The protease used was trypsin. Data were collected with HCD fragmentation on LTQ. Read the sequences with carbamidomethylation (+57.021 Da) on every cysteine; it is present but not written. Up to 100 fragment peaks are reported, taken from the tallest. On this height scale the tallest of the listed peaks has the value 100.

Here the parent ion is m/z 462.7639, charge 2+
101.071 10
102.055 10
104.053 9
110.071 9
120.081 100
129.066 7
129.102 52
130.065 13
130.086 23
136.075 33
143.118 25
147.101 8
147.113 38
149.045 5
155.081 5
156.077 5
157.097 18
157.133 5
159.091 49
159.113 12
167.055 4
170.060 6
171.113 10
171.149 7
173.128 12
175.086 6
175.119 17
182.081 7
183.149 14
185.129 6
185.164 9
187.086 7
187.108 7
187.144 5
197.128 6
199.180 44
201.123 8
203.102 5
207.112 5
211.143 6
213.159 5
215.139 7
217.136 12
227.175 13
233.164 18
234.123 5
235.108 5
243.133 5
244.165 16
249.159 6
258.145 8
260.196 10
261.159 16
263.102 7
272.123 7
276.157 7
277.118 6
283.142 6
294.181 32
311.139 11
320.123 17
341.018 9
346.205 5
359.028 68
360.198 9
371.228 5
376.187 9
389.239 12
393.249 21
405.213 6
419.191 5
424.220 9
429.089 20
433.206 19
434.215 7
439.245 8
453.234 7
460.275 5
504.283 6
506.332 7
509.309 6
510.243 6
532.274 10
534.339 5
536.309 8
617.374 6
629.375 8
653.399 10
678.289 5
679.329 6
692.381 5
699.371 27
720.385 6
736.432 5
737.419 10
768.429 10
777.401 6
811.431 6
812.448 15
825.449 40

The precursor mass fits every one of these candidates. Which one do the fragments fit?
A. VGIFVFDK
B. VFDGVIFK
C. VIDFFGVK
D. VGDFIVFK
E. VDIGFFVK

Answer: D, VGDFIVFK. Matched b and y ion counts: 4 for A, 5 for B, 3 for C, 11 for D and 4 for E.

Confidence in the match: very strong, 99%
Assignments:
* 147.113 = y(1)
* 294.181 = y(2)
* 393.249 = y(3)
* 506.332 = y(4)
* 653.399 = y(5)
* 768.429 = y(6)
* 825.449 = y(7)
* 157.097 = b(2)
* 272.123 = b(3)
* 419.191 = b(4)
* 532.274 = b(5)
* 130.086 = y(1)-NH3
* 129.102 = a(2)
* 504.283 = a(5)
* 320.123 = internal GDF
* 376.187 = internal DFI
* 433.206 = internal GDFI
* 120.081 = Imm-F